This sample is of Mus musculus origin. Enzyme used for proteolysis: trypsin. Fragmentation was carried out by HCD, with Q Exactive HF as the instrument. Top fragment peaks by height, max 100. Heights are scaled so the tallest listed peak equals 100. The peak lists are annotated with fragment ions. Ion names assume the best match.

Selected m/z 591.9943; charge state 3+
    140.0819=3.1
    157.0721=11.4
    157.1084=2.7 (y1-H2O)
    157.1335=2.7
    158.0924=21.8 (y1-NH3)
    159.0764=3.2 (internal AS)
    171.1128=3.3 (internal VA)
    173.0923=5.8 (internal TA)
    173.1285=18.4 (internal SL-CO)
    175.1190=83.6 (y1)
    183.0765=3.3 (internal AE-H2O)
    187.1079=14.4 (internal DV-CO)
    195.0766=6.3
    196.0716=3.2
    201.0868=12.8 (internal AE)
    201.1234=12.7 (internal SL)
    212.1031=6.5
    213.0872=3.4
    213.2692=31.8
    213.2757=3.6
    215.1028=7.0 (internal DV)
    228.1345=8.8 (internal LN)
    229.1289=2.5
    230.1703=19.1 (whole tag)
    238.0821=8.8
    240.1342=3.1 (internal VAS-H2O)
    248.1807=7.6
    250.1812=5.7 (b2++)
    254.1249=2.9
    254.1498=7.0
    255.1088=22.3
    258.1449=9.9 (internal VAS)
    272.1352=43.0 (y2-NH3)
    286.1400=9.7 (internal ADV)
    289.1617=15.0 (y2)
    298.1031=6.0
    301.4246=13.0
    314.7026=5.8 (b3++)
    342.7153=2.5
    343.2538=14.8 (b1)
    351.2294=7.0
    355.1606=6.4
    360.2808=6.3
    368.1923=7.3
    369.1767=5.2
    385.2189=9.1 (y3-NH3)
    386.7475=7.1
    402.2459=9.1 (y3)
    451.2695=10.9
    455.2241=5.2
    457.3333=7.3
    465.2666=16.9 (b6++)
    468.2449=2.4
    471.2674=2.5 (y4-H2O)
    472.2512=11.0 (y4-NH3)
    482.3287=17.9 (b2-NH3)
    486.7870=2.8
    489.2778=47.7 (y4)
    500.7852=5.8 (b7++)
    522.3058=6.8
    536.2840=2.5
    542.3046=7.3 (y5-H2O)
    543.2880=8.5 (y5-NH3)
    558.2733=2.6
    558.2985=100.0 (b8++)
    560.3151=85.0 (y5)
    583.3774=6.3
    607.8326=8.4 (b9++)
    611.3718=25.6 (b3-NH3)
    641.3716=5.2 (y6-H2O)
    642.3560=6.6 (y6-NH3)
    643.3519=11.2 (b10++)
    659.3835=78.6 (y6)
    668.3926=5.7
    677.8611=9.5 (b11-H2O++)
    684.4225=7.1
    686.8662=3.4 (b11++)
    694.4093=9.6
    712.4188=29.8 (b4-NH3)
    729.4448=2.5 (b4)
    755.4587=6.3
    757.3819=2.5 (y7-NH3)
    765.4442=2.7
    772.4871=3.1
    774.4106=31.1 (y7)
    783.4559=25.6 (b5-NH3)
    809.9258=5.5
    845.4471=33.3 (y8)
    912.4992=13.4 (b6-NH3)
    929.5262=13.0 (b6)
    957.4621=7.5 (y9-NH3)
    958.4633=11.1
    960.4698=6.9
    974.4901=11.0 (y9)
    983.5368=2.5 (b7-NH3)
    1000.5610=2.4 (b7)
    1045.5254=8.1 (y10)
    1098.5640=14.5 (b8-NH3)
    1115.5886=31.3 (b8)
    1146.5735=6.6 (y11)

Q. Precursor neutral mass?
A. The m/z less the proton mass (1.00728), all multiplied by 3, is 1772.961 Da.

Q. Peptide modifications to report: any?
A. Yes, a TMT 6/10/11-plex tag on the N-terminus.

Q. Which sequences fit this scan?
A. [TMT6plex]-LRETAEADVASLNR
Assignment confidence: confident

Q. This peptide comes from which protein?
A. Tropomyosin 1, alpha (Tpm1, E9Q455), residues 41 to 54.

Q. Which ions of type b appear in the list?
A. b1, b2, b3, b4, b6, b7, b8, b9, b10 and b11.

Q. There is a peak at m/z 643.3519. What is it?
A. The peak at m/z 643.3519 is b10++: the first 10 residues (LRETAEADVA), charge 2+.

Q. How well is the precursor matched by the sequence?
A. The deviation from the calculated m/z of 591.9934 is +1.5 ppm.